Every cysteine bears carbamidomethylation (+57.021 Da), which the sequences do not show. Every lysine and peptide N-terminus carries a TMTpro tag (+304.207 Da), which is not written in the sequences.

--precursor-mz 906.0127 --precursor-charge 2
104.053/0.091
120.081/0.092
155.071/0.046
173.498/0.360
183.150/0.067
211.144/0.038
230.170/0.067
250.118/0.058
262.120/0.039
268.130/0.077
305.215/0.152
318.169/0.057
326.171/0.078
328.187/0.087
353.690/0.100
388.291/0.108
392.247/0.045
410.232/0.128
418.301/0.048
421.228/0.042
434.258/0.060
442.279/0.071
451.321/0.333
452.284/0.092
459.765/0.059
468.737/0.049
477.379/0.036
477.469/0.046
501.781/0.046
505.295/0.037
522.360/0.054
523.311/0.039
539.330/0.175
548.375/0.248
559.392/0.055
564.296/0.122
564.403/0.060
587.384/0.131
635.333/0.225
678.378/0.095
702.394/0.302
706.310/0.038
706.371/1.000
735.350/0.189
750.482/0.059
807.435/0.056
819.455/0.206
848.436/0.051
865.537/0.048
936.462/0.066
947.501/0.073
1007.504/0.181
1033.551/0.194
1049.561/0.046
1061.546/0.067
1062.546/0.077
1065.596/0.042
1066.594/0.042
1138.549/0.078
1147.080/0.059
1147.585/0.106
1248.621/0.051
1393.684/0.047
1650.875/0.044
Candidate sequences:
  EADDIVNWLK, probability 0.90
Modifications: only the fixed ones | Formula: C70[13C]14H133N15[15N]4O24 | Monoisotopic mass: 1810.0122 Da | Explained intensity: 17% | Bonds covered: 8 of 9 | Protein: Protein disulfide-isomerase (P4hb, P09103) | Precursor neutral mass: 1810.011 Da | Order taken from the database: none
Interpreted peaks:
104.053/0.091 = ?
120.081/0.092 = ?
155.071/0.046 = ?
173.498/0.360 = ?
183.150/0.067 = ?
211.144/0.038 = ?
230.170/0.067 = ?
250.118/0.058 = ?
262.120/0.039 = ?
268.130/0.077 = ?
305.215/0.152 = whole tag
318.169/0.057 = ?
326.171/0.078 = ?
328.187/0.087 = ?
353.690/0.100 = ?
388.291/0.108 = ?
392.247/0.045 = ?
410.232/0.128 = ?
418.301/0.048 = ?
421.228/0.042 = ?
434.258/0.060 = b1+
442.279/0.071 = ?
451.321/0.333 = y1+
452.284/0.092 = ?
459.765/0.059 = ?
468.737/0.049 = ?
477.379/0.036 = ?
477.469/0.046 = ?
501.781/0.046 = ?
505.295/0.037 = b2+
522.360/0.054 = ?
523.311/0.039 = ?
539.330/0.175 = ?
548.375/0.248 = ?
559.392/0.055 = ?
564.296/0.122 = ?
564.403/0.060 = y2+
587.384/0.131 = ?
635.333/0.225 = ?
678.378/0.095 = ?
702.394/0.302 = ?
706.310/0.038 = ?
706.371/1.000 = ?
735.350/0.189 = b4+
750.482/0.059 = y3+
807.435/0.056 = ?
819.455/0.206 = ?
848.436/0.051 = b5+
865.537/0.048 = ?
936.462/0.066 = ?
947.501/0.073 = b6+
1007.504/0.181 = ?
1033.551/0.194 = ?
1049.561/0.046 = ?
1061.546/0.067 = b7+
1062.546/0.077 = b7+ 13C
1065.596/0.042 = ?
1066.594/0.042 = ?
1138.549/0.078 = ?
1147.080/0.059 = ?
1147.585/0.106 = ?
1248.621/0.051 = ?
1393.684/0.047 = ?
1650.875/0.044 = ?
Apparently also in the isolation window: SGDAAIVDMVPGKPM[+15.9949]CVESFSDYPPLGR, charge 4, m/z 905.71; its peaks: 442.279 = y4+; 539.330 = y5+; 564.296 = b3+; 635.333 = b4+; 702.394 = y6+; 706.371 = b5+; 819.455 = b6+; 1033.551 = b8+; 1138.549 = y10+

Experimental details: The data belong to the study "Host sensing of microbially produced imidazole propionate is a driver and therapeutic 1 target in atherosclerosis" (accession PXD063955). Source organism: Mus musculus. The study tests whether the microbial metabolite imidazole propionate (ImP) drives atherosclerosis through the imidazoline-1 receptor in myeloid cells. Mouse bone marrow-derived macrophages and embryonic fibroblasts were treated in vitro with or without ImP (10 µM), with or without the receptor antagonist AGN192403, for 3 h, then analysed by proteomics and phosphoproteomics. Protein digestion was performed with trypsin. How were the spectra acquired? On Orbitrap Fusion, using HCD.